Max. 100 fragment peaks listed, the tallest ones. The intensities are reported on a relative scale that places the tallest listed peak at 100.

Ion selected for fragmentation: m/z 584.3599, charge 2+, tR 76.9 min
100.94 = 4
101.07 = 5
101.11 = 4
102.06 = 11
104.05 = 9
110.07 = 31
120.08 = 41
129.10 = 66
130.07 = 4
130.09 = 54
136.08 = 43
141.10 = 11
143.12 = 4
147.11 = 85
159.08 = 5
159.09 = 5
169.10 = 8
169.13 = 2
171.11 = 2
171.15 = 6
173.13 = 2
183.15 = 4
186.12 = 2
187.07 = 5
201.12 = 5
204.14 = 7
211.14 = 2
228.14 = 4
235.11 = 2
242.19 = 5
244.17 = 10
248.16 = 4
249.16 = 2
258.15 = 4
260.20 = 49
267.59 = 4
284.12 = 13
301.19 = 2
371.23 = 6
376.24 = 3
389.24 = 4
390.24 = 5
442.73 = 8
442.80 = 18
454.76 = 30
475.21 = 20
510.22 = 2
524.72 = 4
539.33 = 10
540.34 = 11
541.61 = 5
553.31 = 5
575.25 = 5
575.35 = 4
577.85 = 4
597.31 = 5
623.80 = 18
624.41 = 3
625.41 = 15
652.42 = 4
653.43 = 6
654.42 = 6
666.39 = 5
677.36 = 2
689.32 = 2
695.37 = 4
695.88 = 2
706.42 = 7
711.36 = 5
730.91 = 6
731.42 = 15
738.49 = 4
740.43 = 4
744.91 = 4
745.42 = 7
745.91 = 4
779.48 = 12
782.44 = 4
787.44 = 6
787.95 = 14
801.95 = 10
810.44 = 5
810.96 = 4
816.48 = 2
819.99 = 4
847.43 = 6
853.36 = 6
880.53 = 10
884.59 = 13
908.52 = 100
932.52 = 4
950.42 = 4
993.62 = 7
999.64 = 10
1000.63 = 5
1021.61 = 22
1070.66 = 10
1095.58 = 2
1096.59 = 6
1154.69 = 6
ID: PADLRLIEIK
Assignment confidence: secure
Other candidates: none found
Elemental formula: C53H94N14O15
Calculated mass: 1166.7023 Da
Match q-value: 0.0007
Protein: Sarcoplasmic/endoplasmic reticulum calcium ATPase 3 (Atp2a3, Q64518)
Species: Mus musculus
Measured neutral mass: 1166.705 Da
Cleavage: one end was not made by the enzyme
Stretches of unproven order: L4-R5
Fragment annotation: b8 at 908.52, y1 at 147.11, y1-H2O at 129.10, y1-NH3 at 130.09, y2 at 260.20, b8++ at 454.76, b9 at 1021.61, y7++ at 442.80, y7 at 884.59, b3 at 284.12, b7 at 779.48, a2 at 141.10, imm E at 102.06, y9 at 1070.66, a8 at 880.53, b2 at 169.10, y3-H2O at 371.23, b7++ at 390.24, b5 at 553.31, b6 at 666.39, AD-CO internal at 159.08, y2-H2O at 242.19, AD internal at 187.07, y3 at 389.24, imm K at 101.11

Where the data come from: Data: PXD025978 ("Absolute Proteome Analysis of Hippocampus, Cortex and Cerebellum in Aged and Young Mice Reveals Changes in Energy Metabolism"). The sample was prepared from Mus musculus. Conditions of this sample: strain: C57BL/10J; extract: SDS lysate, MED FASP LysC and trypsin digest. Digested with trypsin. The measurements used Q Exactive HF as the mass spectrometer and HCD for fragmentation.